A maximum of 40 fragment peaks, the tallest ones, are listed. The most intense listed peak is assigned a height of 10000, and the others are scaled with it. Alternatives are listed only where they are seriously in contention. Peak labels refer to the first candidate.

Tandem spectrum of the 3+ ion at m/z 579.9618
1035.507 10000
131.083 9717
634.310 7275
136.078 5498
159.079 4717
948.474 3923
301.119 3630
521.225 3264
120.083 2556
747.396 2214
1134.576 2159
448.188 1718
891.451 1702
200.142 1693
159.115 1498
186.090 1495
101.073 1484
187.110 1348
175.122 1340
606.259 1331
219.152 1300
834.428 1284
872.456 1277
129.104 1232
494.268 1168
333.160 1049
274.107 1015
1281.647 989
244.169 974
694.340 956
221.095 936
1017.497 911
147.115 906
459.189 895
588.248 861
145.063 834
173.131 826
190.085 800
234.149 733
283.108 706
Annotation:
y1 +K: 147.115
y2 +S: 234.149
y4 +PY: 494.268
b2 +YG: 221.095
y11-NH3^2: 694.340
imm(Y): 136.078
Possible identities:
1. YGIQWMLHSQPYSK: 0.90
PTMs: none
Formula: C81H116N20O21S
Calculated mass: 1736.8345 Da
Precursor error: +16.7 ppm
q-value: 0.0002

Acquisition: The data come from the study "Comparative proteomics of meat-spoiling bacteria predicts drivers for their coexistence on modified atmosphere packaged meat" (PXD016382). Sample conditions: material: bacterial cells; medium: meat simulation medium; time: exponential growth phase. Digestion: trypsin. Instrument = Q Exactive HF-X; fragmentation = HCD.